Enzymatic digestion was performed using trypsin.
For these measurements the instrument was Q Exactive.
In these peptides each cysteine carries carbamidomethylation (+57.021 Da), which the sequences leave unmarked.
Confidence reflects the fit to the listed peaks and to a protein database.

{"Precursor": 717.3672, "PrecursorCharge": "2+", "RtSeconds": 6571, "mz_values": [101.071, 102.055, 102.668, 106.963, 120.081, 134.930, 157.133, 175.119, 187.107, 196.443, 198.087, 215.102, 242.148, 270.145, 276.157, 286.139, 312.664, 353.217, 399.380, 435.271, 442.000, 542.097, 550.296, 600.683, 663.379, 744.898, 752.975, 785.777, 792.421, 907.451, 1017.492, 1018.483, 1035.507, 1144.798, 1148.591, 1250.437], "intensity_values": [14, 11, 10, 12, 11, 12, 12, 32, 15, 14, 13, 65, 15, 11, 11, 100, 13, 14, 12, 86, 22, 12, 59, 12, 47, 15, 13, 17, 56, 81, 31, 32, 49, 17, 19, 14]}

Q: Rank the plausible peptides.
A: VDALQDEIN[Deamidated]FLR
Est. probability: 0.99

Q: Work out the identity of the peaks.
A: imm(Q) at 101.071, imm(E) at 102.055, imm(F) at 120.081, y1 at 175.119, a2 at 187.107, b2 at 215.102, LQ internal at 242.148, b3 at 286.139, y3 at 435.271, y4 at 550.296, y5 at 663.379, y6 at 792.421, y7 at 907.451, y8-H2O at 1017.492, y8-NH3 at 1018.483, y8 at 1035.507, y9 at 1148.591

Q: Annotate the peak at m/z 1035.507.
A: The peak at m/z 1035.507 is assigned to y8, which represents the last 8 residues (QDEINFLR), charge 1+.